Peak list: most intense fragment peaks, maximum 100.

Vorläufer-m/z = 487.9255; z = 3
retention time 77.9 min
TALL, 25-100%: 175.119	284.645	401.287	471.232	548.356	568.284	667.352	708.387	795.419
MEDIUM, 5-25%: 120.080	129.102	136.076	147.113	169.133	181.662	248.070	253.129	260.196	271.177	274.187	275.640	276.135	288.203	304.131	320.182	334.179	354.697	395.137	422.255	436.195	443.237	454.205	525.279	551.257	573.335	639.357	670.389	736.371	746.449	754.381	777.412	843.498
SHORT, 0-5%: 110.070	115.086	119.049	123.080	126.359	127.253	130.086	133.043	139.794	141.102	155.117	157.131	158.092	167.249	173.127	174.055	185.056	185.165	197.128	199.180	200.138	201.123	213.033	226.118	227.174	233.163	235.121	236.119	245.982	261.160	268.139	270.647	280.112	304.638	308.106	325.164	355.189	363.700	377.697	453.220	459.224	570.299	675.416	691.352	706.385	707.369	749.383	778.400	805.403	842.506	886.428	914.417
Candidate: QRGEPVSC[Carbamidomethyl]FLLR (high)
Molecular formula: C63H104N20O18S | Calculated mass: 1460.7558 Da | Bond coverage: 8 of 11 | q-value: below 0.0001 | Taxon: Mycobacterium tuberculosis | Measured neutral mass: 1460.755 Da | Order taken from the database: Q1-E4
Marked peaks:
  120.080 imm F
  133.043 imm C(cam)
  158.092 y1-NH3
  169.133 int PV-CO
  175.119 y1
  197.128 int PV
  199.180 int LL-CO
  227.174 int LL
  233.163 int FL-CO
  236.119 b4++
  248.070 int SC[Carbamidomethyl]
  261.160 int FL
  268.139 b2-NH3
  271.177 y2-NH3
  275.640 b5-H2O++
  276.135 b5-NH3++
  280.112 int C[Carbamidomethyl]F-CO
  284.645 b5++
  288.203 y2
  308.106 int C[Carbamidomethyl]F
  325.164 b3-NH3
  334.179 b6++
  354.697 y5++
  377.697 b7++
  395.137 int SC[Carbamidomethyl]F
  401.287 y3
  443.237 a4
  453.220 b4-H2O
  454.205 b4-NH3
  471.232 b4
  548.356 y4
  551.257 b5-NH3
  568.284 b5
  639.357 a6
  667.352 b6
  708.387 y5
  736.371 b7-H2O
  754.381 b7
  777.412 y6-H2O
  795.419 y6
  914.417 b8

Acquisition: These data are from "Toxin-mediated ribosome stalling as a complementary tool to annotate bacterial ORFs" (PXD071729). In terms of species, the sample is from Mycobacterium tuberculosis H37Rv. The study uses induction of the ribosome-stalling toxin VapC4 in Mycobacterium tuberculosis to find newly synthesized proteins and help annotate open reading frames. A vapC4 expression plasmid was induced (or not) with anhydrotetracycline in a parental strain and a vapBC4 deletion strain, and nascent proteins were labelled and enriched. Enzyme used for proteolysis: trypsin. Measurements were performed with Orbitrap Eclipse as the instrument.